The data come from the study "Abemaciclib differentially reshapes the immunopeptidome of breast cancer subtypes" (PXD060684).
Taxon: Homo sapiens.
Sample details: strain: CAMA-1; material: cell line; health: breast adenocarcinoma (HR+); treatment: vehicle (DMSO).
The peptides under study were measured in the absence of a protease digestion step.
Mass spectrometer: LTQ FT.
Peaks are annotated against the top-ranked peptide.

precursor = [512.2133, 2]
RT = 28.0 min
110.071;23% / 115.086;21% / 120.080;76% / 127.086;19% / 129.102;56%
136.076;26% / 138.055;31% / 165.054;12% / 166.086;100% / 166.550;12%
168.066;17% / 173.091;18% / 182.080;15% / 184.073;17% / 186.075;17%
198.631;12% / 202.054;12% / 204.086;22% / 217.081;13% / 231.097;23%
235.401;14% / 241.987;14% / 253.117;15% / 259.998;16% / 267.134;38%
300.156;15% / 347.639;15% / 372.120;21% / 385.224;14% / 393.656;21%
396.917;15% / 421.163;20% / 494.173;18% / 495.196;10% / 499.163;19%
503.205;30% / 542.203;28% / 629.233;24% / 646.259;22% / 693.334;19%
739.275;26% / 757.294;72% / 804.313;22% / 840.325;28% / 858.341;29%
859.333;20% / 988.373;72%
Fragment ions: 166.086 = y1+ +F, 267.134 = y2+ +T, 542.203 = b5+, 629.233 = b6+ +S, 757.294 = b7+ +Q, 858.341 = b8+ +T, 804.313 = y7-NH3+, 840.325 = b8-H2O+, 421.163 = b8-NH3++, 503.205 = precursor-H2O++, 110.071 = Imm-H, 120.080 = Imm-F
Possible sequences:
* AMHSDSQTF | 99%
Mods: none; Formula: C42H62N12O16S; Share of listed intensity explained: 41%; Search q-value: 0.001; Protein match: Calpain-7 (CAPN7, Q9Y6W3); Position in protein: 409-417